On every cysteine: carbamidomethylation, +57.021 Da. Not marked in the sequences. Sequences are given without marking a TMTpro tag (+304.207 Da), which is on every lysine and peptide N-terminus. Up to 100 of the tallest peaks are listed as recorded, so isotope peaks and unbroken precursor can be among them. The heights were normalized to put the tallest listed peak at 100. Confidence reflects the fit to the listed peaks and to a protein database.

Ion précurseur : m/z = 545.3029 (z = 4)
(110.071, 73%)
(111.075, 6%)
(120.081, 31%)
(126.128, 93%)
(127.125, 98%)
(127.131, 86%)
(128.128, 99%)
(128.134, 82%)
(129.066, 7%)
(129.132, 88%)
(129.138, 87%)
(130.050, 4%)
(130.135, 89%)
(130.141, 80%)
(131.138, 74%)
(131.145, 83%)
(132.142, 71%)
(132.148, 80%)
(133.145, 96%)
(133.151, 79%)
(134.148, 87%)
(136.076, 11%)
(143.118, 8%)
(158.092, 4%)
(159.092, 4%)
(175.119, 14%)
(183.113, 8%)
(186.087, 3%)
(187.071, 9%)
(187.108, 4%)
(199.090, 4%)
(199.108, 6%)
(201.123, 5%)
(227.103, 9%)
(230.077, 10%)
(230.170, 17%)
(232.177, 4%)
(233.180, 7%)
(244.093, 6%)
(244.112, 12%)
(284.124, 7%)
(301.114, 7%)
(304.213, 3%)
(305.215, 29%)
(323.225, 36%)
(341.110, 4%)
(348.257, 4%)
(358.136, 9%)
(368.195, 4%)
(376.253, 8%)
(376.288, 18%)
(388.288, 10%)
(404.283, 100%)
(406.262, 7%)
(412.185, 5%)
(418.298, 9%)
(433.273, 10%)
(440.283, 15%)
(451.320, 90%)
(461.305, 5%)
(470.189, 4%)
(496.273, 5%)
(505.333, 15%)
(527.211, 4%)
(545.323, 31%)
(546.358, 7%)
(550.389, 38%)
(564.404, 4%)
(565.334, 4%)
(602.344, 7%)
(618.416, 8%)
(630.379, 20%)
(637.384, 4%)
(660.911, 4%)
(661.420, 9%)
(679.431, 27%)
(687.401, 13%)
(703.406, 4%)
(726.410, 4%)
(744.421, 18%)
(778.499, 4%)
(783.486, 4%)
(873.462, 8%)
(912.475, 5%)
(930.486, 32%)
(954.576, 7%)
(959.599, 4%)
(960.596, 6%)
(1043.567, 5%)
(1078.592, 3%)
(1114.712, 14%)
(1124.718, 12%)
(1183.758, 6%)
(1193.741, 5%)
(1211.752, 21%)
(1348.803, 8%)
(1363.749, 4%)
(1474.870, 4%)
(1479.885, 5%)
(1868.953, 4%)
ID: VPEGGEGIGANDVEVK (prob. 0.99)
Calculated mass: 2177.1825 Da
Explained intensity: 76%
Backbone bonds with an ion: 11 of 15
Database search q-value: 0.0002
Protein match: Dystonin (Dst, A0A8I5ZQD4)
Protein positions: 435-450
Neutral mass: 2177.182 Da
Residues whose order the peaks leave open: P2-E3, G9-D12
Peak annotations:
mz,ion
451.320,y1+
550.389,y2+
679.431,y3+
778.499,y4+
404.283,b1+
630.379,b3+
687.401,b4+
744.421,b5+
873.462,b6+
930.486,b7+
1043.567,b8+
661.420,y3-H2O+
726.410,b5-H2O+
912.475,b7-H2O+
376.288,a1+
244.093,EGG internal
284.124,PEG internal
301.114,AND internal
358.136,GAND internal
470.189,PEGGE internal
527.211,PEGGEG internal
305.215,whole tag
126.128,tag reporter
127.125,tag reporter
127.131,tag reporter
128.128,tag reporter
128.134,tag reporter
129.132,tag reporter
129.138,tag reporter
130.135,tag reporter
130.141,tag reporter
131.138,tag reporter
131.145,tag reporter
132.142,tag reporter
132.148,tag reporter
133.145,tag reporter
133.151,tag reporter
134.148,tag reporter

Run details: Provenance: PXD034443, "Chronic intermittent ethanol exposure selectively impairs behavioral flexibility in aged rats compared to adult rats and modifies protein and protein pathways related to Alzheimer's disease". The origin of the sample is Rattus norvegicus. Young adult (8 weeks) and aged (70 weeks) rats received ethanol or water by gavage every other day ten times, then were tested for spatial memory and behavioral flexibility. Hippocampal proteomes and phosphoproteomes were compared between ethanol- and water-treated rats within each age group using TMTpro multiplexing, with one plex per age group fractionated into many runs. Sample conditions: material: hippocampus; time: young adult (8 weeks old at start); tmt mix: ethanol gavage and water gavage rats; fraction: 14. Enzyme: trypsin. The instrument was Q Exactive HF.